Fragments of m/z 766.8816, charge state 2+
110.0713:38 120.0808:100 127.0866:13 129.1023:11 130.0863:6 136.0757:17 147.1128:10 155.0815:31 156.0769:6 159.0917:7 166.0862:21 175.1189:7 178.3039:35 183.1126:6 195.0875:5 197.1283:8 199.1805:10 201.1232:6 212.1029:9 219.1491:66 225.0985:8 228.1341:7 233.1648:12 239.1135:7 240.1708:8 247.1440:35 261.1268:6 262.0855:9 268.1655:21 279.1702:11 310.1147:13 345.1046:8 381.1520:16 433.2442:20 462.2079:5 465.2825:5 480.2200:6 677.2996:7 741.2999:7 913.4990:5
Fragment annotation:
m/z 166.0862: y1
m/z 279.1702: y2
m/z 433.2442: y4
m/z 247.1440: b2
m/z 219.1491: a2
m/z 127.0866: int(PG-CO)
m/z 155.0815: int(PG)
m/z 195.0875: int(HG)
m/z 228.1341: int(IN)
m/z 262.0855: int(NM(+15.99))
m/z 268.1655: int(PGL)
m/z 310.1147: int(DHG)
m/z 381.1520: int(DHGA)
m/z 110.0713: Imm-H
m/z 120.0808: Imm-F
Suggested sequence: VFINM(+15.99)VDHGAPGLF
How sure: 0.55
Other candidates: nothing close

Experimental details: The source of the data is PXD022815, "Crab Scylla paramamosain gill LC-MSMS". Material from Scylla paramamosain was analysed. Gill proteins extracted with 8 M urea and sonication, cleaned up, separated by SDS-PAGE in five fractions, in-gel trypsin digestion, fractions pooled; C18 nanoLC with 194 min gradient on Orbitrap Fusion Lumos, DDA HCD; MaxQuant LFQ. Protease used: trypsin. The measurements used Orbitrap Fusion Lumos as the mass spectrometer and HCD for fragmentation.